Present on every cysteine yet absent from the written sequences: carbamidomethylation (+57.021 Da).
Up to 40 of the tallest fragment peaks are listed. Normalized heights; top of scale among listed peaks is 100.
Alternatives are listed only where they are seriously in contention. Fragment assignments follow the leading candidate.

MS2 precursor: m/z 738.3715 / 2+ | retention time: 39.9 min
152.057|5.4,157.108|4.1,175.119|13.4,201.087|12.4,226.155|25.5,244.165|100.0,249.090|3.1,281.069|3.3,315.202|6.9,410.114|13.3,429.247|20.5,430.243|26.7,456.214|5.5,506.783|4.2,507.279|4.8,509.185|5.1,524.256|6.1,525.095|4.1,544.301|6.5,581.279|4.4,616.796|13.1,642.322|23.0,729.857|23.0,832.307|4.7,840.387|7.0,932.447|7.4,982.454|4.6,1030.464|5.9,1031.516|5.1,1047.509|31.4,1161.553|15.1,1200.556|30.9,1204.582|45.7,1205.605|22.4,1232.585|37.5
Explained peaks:
y(2): 244.17
y(3): 315.20
y(4): 429.25
y(9): 932.45
b(4): 544.30
b(9): 1047.51
b(9)²⁺: 524.26
b(10): 1161.55
b(10)²⁺: 581.28
b(11): 1232.59
b(11)²⁺: 616.80
y(2)-H2O: 226.16
a(11): 1204.58
p-NH3²⁺: 729.86
Top candidate: RKVCPFSGDNAPK
Probability: 90%
Competing matches: nothing close
Elemental formula: C63H102N20O19S | Error: -4.5 ppm | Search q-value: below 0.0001 | From protein: Small ribosomal subunit protein bS18 (rpsR, Q5LR49) | Species: Ruegeria pomeroyi | Measured neutral mass: 1474.728 Da

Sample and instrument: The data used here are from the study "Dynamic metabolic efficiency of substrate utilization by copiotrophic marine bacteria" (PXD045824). The study covers Alteromonas macleodii and Ruegeria pomeroyi DSS-3. Conditions of this sample: strain: DSS-3; material: cells; medium: acetate. The digestion used trypsin. Instrument: Orbitrap Fusion.